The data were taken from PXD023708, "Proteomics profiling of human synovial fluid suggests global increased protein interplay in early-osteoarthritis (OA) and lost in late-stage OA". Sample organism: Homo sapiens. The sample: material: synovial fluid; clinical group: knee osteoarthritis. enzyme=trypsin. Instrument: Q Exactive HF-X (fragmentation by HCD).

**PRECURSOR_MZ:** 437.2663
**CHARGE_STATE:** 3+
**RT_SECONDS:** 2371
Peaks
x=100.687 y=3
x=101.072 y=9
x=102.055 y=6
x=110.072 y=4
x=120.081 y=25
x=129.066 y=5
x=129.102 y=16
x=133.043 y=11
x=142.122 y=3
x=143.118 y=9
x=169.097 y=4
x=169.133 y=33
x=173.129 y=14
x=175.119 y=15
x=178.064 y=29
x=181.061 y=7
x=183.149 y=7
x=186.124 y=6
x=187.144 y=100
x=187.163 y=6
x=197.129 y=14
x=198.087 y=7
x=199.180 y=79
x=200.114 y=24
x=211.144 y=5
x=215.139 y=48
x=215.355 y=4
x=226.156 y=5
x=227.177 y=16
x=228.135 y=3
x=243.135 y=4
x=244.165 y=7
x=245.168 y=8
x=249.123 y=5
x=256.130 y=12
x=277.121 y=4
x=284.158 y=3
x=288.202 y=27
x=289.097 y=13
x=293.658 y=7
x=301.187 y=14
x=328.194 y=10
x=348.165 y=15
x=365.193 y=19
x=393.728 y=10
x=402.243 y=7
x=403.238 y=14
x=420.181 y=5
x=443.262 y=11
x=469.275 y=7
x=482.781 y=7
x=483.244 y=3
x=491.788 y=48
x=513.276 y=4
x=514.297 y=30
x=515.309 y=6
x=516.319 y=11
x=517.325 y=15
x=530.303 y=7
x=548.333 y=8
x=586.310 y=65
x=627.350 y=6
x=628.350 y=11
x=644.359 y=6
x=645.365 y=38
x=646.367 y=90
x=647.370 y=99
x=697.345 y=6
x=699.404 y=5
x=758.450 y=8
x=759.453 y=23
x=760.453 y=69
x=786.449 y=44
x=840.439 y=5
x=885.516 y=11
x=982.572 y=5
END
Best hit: TLLPVSK[Carbamidomethyl]PEIR - 75%
Measured neutral mass: 1308.777 Da
Interpreted peaks: 102.055 is immonium E; 175.119 is y1+; 187.144 is a2+; 197.129 is b2-H2O+; 215.139 is b2+; 284.158 is int PVS; 288.202 is y2+; 328.194 is y8+++; 393.728 is y6++; 443.262 is y7++; 469.275 is int PVSK[Carbamidomethyl]; 482.781 is y8-H2O++; 491.788 is y8++; 514.297 is y4+; 548.333 is y9++; 786.449 is y6+; 885.516 is y7+; 982.572 is y8+